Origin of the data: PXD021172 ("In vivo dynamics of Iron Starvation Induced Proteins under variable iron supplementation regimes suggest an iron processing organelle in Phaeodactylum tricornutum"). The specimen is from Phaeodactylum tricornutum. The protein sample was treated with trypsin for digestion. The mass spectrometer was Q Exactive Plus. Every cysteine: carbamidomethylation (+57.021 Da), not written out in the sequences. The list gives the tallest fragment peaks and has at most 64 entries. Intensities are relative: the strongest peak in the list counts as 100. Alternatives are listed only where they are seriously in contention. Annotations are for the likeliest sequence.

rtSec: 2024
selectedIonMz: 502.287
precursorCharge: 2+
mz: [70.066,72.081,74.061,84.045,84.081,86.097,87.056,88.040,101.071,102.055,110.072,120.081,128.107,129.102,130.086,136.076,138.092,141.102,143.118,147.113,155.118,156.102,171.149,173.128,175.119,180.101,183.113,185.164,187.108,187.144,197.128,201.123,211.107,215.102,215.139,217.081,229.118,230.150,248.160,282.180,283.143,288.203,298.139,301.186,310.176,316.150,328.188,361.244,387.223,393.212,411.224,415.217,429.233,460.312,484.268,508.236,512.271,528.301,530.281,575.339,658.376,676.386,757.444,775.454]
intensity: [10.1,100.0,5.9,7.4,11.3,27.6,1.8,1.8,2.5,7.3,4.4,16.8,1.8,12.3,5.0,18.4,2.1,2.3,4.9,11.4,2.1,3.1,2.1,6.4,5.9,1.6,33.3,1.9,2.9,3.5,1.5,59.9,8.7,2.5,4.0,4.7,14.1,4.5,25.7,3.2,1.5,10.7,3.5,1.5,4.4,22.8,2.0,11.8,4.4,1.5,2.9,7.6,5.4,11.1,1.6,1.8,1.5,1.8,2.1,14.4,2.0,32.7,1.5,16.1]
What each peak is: 147.113 = y1 +K; 248.160 = y2 +T; 361.244 = y3 +I; 460.312 = y4 +V; 575.339 = y5 +D; 676.386 = y6 +T; 775.454 = y7 +V; 229.118 = b2 +EV; 328.188 = b3 +V; 429.233 = b4 +T; 129.102 = y1-H2O; 130.086 = y1-NH3; 230.150 = y2-H2O; 658.376 = y6-H2O; 757.444 = y7-H2O; 211.107 = b2-H2O; 310.176 = b3-H2O; 411.224 = b4-H2O; 102.055 = a1; 201.123 = a2; 187.108 = internal DV-CO; 187.144 = internal IT-CO; 197.128 = internal IT-H2O; 215.102 = internal DV; 215.139 = internal IT; 217.081 = internal TD; 298.139 = internal VTD-H2O; 316.150 = internal VTD; 415.217 = internal VVTD; 72.081 = imm V; 74.061 = imm T; 84.045 = imm E-H2O; 84.081 = imm K-NH3; 86.097 = imm L/I; 88.040 = imm D
Peptide candidates:
1) EVVTDVITK [0.99]
Mods: none; Chemical formula: C44H78N10O16; Theoretical neutral mass: 1002.5597 Da; Intensity explained: 75%; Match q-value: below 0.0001; Neutral mass: 1002.559 Da